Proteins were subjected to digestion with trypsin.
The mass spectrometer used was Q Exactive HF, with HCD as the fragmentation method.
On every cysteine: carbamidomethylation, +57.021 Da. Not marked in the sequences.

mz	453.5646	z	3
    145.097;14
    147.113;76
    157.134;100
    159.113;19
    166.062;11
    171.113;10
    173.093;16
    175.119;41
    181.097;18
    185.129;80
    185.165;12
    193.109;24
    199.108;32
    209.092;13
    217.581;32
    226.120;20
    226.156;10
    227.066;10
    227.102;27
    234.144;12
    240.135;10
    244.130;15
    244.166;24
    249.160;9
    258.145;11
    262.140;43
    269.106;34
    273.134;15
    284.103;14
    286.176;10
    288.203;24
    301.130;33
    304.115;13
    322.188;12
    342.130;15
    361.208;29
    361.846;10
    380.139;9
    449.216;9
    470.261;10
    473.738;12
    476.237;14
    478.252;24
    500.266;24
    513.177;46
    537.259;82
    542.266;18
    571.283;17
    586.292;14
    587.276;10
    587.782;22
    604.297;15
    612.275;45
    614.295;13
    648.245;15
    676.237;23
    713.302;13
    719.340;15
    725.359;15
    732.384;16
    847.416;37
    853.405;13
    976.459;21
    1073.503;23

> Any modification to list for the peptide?
No, there is none to report.

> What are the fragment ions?
147.113 y1+ +K, 262.140 y2+ +D, 361.208 y3+ +V, 476.237 y4+ +D, 604.297 y5+ +Q, 732.384 y6+ +K, 847.416 y7+ +D, 976.459 y8+ +E, 1073.503 y9+ +P, 537.259 y9++, 587.782 y10++ +T, 185.129 b2+ +LA, 286.176 b3+ +T, 244.130 y2-H2O+, 614.295 y11-H2O++, 157.134 a2+, 145.097 AT-CO internal, 171.113 TP-CO internal, 173.093 AT internal, 181.097 TP-H2O internal, 199.108 TP internal, 209.092 PE-H2O internal, 227.102 PE internal, 342.130 PED internal

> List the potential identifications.
1) LATPEDKQDVDK, 0.99